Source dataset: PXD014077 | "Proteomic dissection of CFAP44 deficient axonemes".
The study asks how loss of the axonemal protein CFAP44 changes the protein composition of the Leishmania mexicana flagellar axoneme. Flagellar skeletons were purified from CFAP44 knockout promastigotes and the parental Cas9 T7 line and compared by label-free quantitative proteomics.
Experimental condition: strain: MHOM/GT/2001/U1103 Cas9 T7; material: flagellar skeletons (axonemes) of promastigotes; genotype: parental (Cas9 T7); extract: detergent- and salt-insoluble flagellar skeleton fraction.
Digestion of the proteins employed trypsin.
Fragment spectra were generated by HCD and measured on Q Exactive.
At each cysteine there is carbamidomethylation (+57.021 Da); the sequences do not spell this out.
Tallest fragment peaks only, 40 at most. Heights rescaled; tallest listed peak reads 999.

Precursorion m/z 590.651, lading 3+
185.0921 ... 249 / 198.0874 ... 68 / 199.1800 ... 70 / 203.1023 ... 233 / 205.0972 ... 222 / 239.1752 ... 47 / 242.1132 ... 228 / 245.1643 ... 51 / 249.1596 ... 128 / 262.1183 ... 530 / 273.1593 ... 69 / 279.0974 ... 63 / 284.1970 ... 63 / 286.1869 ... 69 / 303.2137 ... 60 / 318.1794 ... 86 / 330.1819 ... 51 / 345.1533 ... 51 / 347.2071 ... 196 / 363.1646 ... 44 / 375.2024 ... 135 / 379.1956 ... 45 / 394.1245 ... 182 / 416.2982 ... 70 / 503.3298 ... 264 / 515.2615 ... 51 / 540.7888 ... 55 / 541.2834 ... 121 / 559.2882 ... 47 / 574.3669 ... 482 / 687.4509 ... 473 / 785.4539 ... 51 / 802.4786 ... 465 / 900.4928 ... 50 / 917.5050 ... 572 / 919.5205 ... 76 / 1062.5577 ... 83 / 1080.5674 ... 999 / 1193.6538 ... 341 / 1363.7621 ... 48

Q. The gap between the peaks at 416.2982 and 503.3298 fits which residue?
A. Gap 87.0316: serine (S), residue mass 87.0320.

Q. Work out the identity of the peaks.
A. {"y2 +KR": 303.21, "y3 +L": 416.30, "y4 +S": 503.33, "y5 +A": 574.37, "y6 +L": 687.45, "y7 +D": 802.48, "y8 +D": 917.51, "y9 +Y": 1080.57, "y9^2": 540.79, "y10 +I": 1193.65, "y12 +GL": 1363.76, "b2 +TT": 203.10, "y2-NH3": 286.19, "y7-NH3": 785.45, "y9-H2O": 1062.56, "b2-H2O": 185.09, "b3-H2O": 242.11, "b6-H2O": 559.29, "int. GF": 205.10, "int. GFG": 262.12, "int. YD": 279.10, "int. GLI": 284.20, "int. FGL": 318.18, "int. TGFG": 363.16, "int. GFGL": 375.20, "int. YDD": 394.12}

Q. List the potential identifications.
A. TTGFGLIYDDLASLKR
How sure: confident

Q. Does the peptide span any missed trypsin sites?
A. Missed cleavage count: 1; located after K15.